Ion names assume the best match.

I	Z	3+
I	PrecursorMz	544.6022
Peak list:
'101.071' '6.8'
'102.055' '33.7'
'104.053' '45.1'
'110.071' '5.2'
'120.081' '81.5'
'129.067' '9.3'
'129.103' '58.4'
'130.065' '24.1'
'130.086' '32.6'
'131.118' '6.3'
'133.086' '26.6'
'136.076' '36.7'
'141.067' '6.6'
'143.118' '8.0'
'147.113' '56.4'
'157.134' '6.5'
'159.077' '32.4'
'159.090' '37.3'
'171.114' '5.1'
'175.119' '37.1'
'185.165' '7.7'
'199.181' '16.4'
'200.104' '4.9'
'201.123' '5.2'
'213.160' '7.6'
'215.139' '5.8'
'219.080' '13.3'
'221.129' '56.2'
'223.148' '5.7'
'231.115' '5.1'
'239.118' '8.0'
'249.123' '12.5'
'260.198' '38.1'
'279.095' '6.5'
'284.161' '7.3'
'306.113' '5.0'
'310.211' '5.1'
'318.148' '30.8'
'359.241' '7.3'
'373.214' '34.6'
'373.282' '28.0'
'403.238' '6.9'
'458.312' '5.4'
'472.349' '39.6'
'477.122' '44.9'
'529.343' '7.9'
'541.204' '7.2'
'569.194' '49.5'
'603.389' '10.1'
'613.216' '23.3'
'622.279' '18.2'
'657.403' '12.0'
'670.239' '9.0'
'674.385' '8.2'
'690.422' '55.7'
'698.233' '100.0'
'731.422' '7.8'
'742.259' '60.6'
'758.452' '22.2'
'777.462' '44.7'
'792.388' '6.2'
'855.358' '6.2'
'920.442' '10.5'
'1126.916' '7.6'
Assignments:
102.06  immonium E
104.05  immonium M
120.08  immonium F
129.10  y1-18
130.09  y1-17
147.11  y1
185.17  VL-28 internal
201.12  IS internal
213.16  VL internal
219.08  SM internal
221.13  a2
231.12  b2-18
249.12  b2
260.20  y2
306.11  SSM internal
318.15  SMV internal
373.28  y3
472.35  y4
603.39  y5
613.22  b5
690.42  y6
742.26  b6
777.46  y7
855.36  b7
Best hit: TFNPEEISSMVLLK with an aluminium ion in place of three protons (+23.958 Da); the site is not settled
Confidence: fairly high, 90%
Protein's organism: Trypanosoma brucei

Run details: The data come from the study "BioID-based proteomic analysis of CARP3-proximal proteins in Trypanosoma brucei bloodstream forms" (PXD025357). Organism(s): Trypanosoma brucei. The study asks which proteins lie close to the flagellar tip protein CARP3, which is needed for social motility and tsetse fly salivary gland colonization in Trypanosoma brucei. Conditions of this sample: material: cells; time: bloodstream form. The proteins were cleaved with trypsin. Spectrometer: Q Exactive. These are deconvoluted peaks, so an ion of higher charge, the precursor included, can appear at its 1+ m/z.